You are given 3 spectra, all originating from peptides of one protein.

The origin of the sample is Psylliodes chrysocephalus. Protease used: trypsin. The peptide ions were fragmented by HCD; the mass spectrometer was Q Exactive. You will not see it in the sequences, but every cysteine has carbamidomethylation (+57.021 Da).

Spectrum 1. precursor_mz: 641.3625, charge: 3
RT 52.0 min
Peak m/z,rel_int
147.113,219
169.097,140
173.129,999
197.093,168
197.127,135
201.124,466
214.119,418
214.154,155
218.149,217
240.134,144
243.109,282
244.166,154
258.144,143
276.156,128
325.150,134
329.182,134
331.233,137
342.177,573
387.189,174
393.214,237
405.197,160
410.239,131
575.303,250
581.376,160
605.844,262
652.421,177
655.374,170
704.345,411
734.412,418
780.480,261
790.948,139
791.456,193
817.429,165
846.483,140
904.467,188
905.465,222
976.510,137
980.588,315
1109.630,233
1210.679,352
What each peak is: y1 (147.113); b2-NH3 (197.093); y2-NH3 (201.124); b2 (214.119); y2 (218.149); int(GTV-H2O) (240.134); int(NQ) (243.109); int(GTV) (258.144); b3-NH3 (325.150); int(SIQ) (329.182); y3 (331.233); b3 (342.177); y5 (581.376); y11^2 (605.844); y6 (652.421); y12^2 (655.374); y14^2 (734.412); y7 (780.480); y15^2 (790.948); y15^2 M+1 (791.456); y9 (980.588); y10 (1109.630); y11 (1210.679)
Peptide: VNQIGTVTESIQAHLLAK
Certainty: 99%
Other contenders: none found

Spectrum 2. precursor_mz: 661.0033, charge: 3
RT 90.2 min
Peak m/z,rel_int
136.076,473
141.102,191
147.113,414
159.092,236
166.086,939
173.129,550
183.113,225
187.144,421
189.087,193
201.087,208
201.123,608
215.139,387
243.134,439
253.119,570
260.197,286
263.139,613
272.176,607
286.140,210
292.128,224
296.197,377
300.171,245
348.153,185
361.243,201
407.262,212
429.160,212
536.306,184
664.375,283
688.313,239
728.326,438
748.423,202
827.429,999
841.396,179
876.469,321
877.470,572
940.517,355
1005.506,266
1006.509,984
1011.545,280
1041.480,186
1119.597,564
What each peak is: Imm-Y (136.076); y1 (147.113); Imm-W (159.092); y2 (260.197); a2 (272.176); b2 (300.171); y3 (407.262); int(SPDE) (429.160); y4 (536.306); y5 (664.375); b6 (728.326); y6 (827.429); b7 (841.396); y7 (940.517); y8 (1011.545); b9 (1041.480)
Peptide: WISPDELEALYQEFIK
Certainty: 99%
Other contenders: none found

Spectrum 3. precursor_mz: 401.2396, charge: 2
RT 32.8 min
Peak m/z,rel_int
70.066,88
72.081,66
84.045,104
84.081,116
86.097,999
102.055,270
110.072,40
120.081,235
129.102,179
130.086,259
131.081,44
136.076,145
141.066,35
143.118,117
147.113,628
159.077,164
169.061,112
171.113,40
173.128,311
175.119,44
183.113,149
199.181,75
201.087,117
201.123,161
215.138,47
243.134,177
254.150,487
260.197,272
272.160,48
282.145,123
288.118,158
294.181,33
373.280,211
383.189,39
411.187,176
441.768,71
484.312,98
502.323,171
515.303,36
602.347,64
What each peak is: Imm-E-H2O (84.045); Imm-K-NH3 (84.081); Imm-L/I (86.097); a1 (102.055); y1-H2O (129.102); y1-NH3 (130.086); int(GL-CO) (143.118); y1 (147.113); a2 (159.077); b2-H2O (169.061); int(GL) (171.113); int(LE-CO) (215.138); int(LE) (243.134); y2 (260.197); a3 (272.160); b3-H2O (282.145); y3 (373.280); b4-H2O (411.187); y4-H2O (484.312); y4 (502.323)
Peptide: EGLELIK
Certainty: 99%
Other contenders: none found

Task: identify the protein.
Enolase (PSYICH_LOCUS12029, A0A9P0GK15).

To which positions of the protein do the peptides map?
EGLELIK (288-294), WISPDELEALYQEFIK (337-352), VNQIGTVTESIQAHLLAK (411-428).

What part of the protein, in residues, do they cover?
41 of 499 residues, which is 8%.